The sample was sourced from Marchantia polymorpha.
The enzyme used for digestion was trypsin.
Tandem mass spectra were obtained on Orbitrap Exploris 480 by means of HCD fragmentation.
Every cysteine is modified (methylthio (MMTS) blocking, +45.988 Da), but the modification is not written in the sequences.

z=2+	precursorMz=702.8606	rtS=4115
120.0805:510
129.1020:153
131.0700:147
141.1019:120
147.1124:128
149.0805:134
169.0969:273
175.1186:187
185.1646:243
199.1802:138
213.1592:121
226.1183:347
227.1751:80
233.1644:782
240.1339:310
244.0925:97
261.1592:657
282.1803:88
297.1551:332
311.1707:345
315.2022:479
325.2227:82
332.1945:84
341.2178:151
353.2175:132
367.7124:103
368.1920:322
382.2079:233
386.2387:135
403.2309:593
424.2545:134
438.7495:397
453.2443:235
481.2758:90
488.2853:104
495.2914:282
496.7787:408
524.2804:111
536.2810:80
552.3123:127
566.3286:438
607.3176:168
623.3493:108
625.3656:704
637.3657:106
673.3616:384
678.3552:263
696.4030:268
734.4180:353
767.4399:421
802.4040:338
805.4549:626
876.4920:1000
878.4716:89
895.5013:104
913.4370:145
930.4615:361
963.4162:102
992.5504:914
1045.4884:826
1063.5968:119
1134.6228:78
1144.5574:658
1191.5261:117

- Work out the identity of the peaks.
  175.1186 → y1
403.2309 → y3
673.3616 → y6
802.4040 → y7
930.4615 → y8
1045.4884 → y9
1144.5574 → y10
261.1592 → b2
913.4370 → y8-NH3
233.1644 → a2
120.0805 → imm(F)

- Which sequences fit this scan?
  * FLVDQEGNVVER - 99%
Probable co-eluting peptide: APAIAAAPAAAVAAPQAAPAAAPAK, charge 3, m/z 703.73; its peaks: y1 147.1124, b2 169.0969, b3 240.1339, y3 315.2022, b4 353.2175, y4 386.2387, b5 424.2545, b6 495.2914, b7 566.3286, y7 625.3656, y8 696.4030, b9 734.4180, y9 767.4399, b10 805.4549, b11 876.4920, y10 895.5013, y11 992.5504, y13 1134.6228